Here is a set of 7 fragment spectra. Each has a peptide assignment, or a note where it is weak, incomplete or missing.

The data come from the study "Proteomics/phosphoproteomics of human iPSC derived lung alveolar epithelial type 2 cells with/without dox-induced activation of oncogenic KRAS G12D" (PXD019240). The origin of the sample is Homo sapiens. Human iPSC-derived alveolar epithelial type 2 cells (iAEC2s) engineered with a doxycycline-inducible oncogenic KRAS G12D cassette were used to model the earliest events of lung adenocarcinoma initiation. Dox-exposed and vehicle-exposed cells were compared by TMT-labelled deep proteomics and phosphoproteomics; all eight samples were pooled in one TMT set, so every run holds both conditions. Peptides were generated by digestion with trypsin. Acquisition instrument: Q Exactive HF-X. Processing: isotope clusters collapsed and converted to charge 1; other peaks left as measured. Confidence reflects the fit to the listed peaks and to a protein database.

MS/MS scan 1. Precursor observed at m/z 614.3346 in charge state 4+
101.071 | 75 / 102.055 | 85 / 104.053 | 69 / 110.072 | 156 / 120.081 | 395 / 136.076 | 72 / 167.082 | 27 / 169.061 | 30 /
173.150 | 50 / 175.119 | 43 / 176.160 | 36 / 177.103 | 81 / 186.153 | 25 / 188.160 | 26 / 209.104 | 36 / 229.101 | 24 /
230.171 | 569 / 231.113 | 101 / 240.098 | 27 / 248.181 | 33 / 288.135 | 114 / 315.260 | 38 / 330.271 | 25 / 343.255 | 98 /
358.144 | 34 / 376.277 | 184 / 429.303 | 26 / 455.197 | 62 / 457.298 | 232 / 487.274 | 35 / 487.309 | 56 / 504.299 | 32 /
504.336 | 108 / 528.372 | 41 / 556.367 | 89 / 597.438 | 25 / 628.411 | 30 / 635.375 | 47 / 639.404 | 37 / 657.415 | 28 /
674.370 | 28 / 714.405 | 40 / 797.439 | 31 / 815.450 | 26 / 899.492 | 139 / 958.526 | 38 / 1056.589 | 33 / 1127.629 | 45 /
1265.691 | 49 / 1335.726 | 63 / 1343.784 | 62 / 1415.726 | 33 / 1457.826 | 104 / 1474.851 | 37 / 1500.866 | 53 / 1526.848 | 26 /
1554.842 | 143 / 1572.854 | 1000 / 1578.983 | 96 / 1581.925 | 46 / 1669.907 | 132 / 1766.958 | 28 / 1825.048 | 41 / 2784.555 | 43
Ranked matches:
  [TMT6plex]-QEQVTAAVAHAVEQQMQK[TMT6plex] - 99%
PTMs: a TMT 6/10/11-plex tag on the N-terminus and a TMT 6/10/11-plex tag on K18; Chemical formula: C99[13C]8H178N28[15N]2O33S; Error: -0.4 ppm; Protein match: Calcium homeostasis endoplasmic reticulum protein (CHERP, Q8IWX8); Precursor neutral mass: 2453.309 Da
Peaks accounted for: 230.17 = cleaved tag; 376.28 = y1; 110.07 = immonium H; 504.34 = y2; 102.06 = immonium E; 101.07 = immonium Q; 104.05 = immonium M; 1335.73 = b11; 487.31 = y2-NH3; 635.38 = y3; 1127.63 = b9; 714.41 = b4; 487.27 = b2; 1056.59 = b8; 797.44 = b5-H2O; 815.45 = b5

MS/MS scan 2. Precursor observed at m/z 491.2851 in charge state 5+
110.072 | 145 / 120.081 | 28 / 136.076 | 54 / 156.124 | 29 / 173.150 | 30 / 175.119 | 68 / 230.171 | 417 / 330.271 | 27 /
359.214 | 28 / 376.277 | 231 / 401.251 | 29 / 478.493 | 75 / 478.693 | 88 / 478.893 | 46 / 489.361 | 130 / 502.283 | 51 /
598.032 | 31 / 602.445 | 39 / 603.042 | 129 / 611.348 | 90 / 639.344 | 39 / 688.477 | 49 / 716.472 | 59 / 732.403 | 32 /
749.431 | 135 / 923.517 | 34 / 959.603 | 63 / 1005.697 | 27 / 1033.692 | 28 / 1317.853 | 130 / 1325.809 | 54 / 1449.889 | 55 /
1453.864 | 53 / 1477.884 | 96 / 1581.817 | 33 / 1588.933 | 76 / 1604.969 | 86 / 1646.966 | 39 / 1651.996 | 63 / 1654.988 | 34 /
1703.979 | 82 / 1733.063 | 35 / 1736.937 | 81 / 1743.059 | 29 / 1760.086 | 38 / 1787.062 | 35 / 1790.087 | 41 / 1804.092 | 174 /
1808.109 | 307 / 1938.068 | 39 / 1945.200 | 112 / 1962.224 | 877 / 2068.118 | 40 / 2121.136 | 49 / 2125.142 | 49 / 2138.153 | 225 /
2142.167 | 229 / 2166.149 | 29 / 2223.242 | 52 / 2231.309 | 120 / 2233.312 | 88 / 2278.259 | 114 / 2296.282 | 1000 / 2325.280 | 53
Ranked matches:
  [TMT6plex]-EK[TMT6plex]PFK[TMT6plex]C[Carbamidomethyl]PEC[Carbamidomethyl]GK[TMT6plex]R - 90%
PTMs: a TMT 6/10/11-plex tag on the N-terminus, a TMT 6/10/11-plex tag on K2, a TMT 6/10/11-plex tag on K5, carbamidomethylation on C6, carbamidomethylation on C9 and a TMT 6/10/11-plex tag on K11; Chemical formula: C97[13C]16H186N24[15N]4O27S2; Error: -0.4 ppm; Protein match: Zinc finger protein 768 (ZNF768, Q9H5H4); Precursor neutral mass: 2451.389 Da
Peaks accounted for: 230.17 = cleaved tag; 749.43 = y4; 1317.85 = b5; 1477.88 = b6; 1703.98 = b8; 1736.94 = y10; 175.12 = y1; 716.47 = b2; 1449.89 = a6; 688.48 = a2; 732.40 = y4-NH3; 120.08 = immonium F; 359.21 = b1

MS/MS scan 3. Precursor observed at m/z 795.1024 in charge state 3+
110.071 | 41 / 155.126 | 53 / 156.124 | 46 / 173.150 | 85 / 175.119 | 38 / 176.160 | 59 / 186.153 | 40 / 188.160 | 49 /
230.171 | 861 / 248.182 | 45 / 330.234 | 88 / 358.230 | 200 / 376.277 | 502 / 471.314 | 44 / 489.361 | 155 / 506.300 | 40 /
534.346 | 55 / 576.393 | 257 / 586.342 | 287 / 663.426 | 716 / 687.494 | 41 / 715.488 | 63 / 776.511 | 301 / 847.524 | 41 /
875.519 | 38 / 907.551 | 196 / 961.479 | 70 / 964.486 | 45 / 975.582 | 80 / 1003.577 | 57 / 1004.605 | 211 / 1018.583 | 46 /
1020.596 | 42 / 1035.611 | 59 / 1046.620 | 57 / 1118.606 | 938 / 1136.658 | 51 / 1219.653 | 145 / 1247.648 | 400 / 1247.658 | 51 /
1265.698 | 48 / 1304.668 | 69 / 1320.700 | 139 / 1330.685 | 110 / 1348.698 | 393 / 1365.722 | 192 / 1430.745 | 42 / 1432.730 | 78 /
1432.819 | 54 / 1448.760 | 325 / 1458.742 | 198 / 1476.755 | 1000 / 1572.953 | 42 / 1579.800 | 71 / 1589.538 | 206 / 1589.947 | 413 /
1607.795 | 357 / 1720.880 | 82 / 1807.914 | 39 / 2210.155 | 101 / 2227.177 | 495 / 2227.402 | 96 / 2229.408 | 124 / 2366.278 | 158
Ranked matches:
  [TMT6plex]-QK[TMT6plex]C[Carbamidomethyl]QDETQMISSLK[TMT6plex] - 99%
PTMs: a TMT 6/10/11-plex tag on the N-terminus, a TMT 6/10/11-plex tag on K2, carbamidomethylation on C3 and a TMT 6/10/11-plex tag on K14; Chemical formula: C92[13C]12H178N23[15N]3O32S2; Error: -0.1 ppm; Protein match: Epidermal growth factor receptor substrate 15-like 1 (EPS15L1, Q9UBC2); Precursor neutral mass: 2382.285 Da
Peaks accounted for: 1476.76 = b8; 1118.61 = b5; 230.17 = cleaved tag; 663.43 = y4; 376.28 = y1; 1247.65 = b6; 1348.70 = b7; 1607.80 = b9; 1448.76 = a8; 776.51 = y5; 576.39 = y3; 358.23 = b1; 1458.74 = b8-H2O; 907.55 = y6; 489.36 = y2; 1219.65 = a6; 1320.70 = a7; 1330.69 = b7-H2O; 330.23 = a1; 1720.88 = b10; 975.58 = a4; 1579.80 = a9; 715.49 = b2; 1035.61 = y7; 1003.58 = b4; 1136.66 = y8; 1265.70 = y9; 1018.58 = y7-NH3; 687.49 = a2; 847.52 = a3; 1807.91 = b11; 875.52 = b3

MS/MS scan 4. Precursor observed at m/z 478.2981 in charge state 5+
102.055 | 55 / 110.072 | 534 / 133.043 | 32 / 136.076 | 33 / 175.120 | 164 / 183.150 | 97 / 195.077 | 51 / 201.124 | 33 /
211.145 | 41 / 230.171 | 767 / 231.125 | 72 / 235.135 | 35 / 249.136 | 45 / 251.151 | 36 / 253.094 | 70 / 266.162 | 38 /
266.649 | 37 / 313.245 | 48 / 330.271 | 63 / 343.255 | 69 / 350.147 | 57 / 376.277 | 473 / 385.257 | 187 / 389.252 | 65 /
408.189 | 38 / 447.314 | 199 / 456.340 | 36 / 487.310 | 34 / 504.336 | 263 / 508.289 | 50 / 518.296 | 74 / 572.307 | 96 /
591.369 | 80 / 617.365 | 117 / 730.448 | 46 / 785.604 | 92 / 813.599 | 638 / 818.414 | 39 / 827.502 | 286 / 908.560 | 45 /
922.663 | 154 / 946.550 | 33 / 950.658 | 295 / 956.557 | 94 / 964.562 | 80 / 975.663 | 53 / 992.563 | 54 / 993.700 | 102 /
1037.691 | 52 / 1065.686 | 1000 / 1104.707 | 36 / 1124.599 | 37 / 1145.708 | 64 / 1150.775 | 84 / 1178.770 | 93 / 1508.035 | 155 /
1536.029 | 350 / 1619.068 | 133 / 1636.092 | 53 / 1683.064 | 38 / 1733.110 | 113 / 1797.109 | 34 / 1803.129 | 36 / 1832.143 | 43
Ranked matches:
  [TMT6plex]-LIK[TMT6plex]HDLK[TMT6plex]M[Oxidation]NSGAK[TMT6plex] - 99%
PTMs: a TMT 6/10/11-plex tag on the N-terminus, a TMT 6/10/11-plex tag on K3, a TMT 6/10/11-plex tag on K7, oxidation on M8 and a TMT 6/10/11-plex tag on K13; Chemical formula: C95[13C]16H191N23[15N]4O27S; Error: -0.0 ppm; Protein match: DNA ligase 3 (LIG3, P49916); Precursor neutral mass: 2386.454 Da
Peaks accounted for: 1065.69 = b5; 230.17 = cleaved tag; 813.60 = b3; 110.07 = immonium H; 376.28 = y1; 1536.03 = b7; 950.66 = b4; 504.34 = y3; 447.31 = y2; 1508.04 = a7; 922.66 = a4; 1619.07 = b8-CH4SO; 1733.11 = b9-CH4SO; 1178.77 = b6; 785.60 = a3; 1150.78 = a6; 591.37 = y4; 253.09 = int(HD); 343.26 = b1; 1145.71 = y7-CH4SO; 1037.69 = a5; 1683.06 = b8; 456.34 = b2; 487.31 = y3-NH3; 1797.11 = b9

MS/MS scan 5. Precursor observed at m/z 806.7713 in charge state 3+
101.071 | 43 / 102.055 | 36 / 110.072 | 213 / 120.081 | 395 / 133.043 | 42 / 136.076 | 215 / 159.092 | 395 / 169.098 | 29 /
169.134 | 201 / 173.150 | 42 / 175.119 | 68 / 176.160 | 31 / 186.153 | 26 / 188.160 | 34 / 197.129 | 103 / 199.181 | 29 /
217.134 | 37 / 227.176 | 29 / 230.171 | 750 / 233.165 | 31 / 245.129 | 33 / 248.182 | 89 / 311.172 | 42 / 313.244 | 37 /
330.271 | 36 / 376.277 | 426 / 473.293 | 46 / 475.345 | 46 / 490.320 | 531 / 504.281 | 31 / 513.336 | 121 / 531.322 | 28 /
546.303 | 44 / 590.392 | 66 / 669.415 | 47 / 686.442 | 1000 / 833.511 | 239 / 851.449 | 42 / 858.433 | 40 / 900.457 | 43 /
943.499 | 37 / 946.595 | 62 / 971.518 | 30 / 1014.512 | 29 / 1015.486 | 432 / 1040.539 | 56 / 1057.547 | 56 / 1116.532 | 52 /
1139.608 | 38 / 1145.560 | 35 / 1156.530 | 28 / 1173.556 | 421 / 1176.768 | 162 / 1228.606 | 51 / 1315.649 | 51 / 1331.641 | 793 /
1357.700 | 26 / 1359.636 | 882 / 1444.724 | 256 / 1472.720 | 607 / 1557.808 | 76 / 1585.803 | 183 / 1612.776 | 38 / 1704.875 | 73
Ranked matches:
  [TMT6plex]-C[Carbamidomethyl]RPQEDTGWLLFPVNK[TMT6plex] - 99%
PTMs: a TMT 6/10/11-plex tag on the N-terminus, carbamidomethylation on C1 and a TMT 6/10/11-plex tag on K16; Chemical formula: C104[13C]8H174N26[15N]2O29S; Error: -0.4 ppm; Protein match: Epiplakin (EPPK1, P58107); Precursor neutral mass: 2417.292 Da
Peaks accounted for: 686.44 = y4; 1359.64 = b9; 1331.64 = a9; 230.17 = cleaved tag; 1472.72 = b10; 490.32 = y2; 1015.49 = b6; 376.28 = y1; 1173.56 = b8; 159.09 = immonium W; 120.08 = immonium F; 1444.72 = a10; 833.51 = y5; 169.13 = int(PV-CO); 1585.80 = b11; 197.13 = int(PV); 1557.81 = a11; 946.60 = y6; 1116.53 = b7; 669.42 = y4-NH3; 473.29 = y2-NH3; 546.30 = b2; 101.07 = immonium Q; 900.46 = b5; 133.04 = immonium C(cam); 311.17 = int(PVN); 858.43 = b12-NH3^2; 217.13 = int(FP-CO); 102.06 = immonium E; 1145.56 = a8; 245.13 = int(FP); 227.18 = int(LL); 199.18 = int(LL-CO); 1156.53 = b8-NH3

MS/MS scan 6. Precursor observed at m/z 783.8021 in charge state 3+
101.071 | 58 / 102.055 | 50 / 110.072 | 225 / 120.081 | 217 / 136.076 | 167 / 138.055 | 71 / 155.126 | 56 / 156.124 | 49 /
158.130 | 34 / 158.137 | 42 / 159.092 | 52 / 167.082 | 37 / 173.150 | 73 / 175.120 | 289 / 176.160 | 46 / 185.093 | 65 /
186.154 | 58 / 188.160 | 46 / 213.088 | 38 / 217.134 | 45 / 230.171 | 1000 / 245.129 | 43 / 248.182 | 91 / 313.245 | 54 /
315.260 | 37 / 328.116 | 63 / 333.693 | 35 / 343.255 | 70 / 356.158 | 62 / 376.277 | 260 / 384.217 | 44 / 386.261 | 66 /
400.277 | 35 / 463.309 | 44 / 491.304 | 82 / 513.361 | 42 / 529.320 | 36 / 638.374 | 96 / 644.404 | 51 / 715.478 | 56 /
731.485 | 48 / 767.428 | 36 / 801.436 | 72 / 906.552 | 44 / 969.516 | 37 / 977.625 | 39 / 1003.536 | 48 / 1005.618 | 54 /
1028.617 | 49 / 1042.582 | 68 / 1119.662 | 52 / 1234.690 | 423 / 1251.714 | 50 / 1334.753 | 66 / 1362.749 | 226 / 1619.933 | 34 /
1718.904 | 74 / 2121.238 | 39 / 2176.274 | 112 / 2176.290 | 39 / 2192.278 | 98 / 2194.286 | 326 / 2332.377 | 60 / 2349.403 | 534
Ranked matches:
  [TMT6plex]-SGK[TMT6plex]PAELLK[TMT6plex]MFGIDR - 60%
Precursor neutral mass: 2348.384 Da
Peaks accounted for: 230.17 = cleaved tag; 2349.40 = prec; 175.12 = y1; 120.08 = immonium F; 801.44 = y12-NH3^2; 102.06 = immonium E; 1028.62 = b6; 731.49 = b3

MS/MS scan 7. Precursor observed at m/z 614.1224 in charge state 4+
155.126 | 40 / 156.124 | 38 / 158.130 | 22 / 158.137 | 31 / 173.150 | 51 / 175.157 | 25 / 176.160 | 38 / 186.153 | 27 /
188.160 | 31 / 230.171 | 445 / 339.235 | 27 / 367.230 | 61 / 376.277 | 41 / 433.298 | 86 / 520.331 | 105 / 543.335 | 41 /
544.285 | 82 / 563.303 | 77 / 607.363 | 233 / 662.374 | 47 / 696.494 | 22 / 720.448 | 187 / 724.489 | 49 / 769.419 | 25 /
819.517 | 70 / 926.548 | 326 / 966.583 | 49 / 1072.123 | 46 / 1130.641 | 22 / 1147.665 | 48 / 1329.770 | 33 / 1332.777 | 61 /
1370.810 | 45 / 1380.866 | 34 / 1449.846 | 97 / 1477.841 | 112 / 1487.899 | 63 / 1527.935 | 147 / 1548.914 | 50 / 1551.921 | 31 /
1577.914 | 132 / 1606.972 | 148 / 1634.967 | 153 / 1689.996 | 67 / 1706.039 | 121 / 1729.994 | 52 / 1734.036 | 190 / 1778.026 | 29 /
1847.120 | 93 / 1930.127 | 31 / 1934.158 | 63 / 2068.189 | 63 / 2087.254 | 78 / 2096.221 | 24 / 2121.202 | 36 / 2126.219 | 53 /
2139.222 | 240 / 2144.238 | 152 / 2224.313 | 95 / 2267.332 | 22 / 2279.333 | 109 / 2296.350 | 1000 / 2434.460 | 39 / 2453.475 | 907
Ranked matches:
  [TMT6plex]-HK[TMT6plex]SDFGK[TMT6plex]FVLSSGK[TMT6plex] - 99%
PTMs: a TMT 6/10/11-plex tag on the N-terminus, a TMT 6/10/11-plex tag on K2, a TMT 6/10/11-plex tag on K7 and a TMT 6/10/11-plex tag on K14; Chemical formula: C102[13C]16H189N23[15N]4O28; Error: -0.4 ppm; Protein match: Calreticulin (CALR, P27797); Precursor neutral mass: 2452.460 Da
Peaks accounted for: 2453.48 = prec; 230.17 = cleaved tag; 926.55 = b4; 607.36 = y4; 1734.04 = b9; 720.45 = y5; 1634.97 = b8; 1606.97 = a8; 1527.94 = y10; 1706.04 = a9; 520.33 = y3; 1847.12 = b10; 433.30 = y2; 2087.25 = y13; 819.52 = y6; 1934.16 = b11; 1487.90 = b7; 367.23 = b1; 1729.99 = y12; 724.49 = b2; 966.58 = y7; 376.28 = y1; 1380.87 = y9; 339.24 = a1; 696.49 = a2; 1130.64 = b6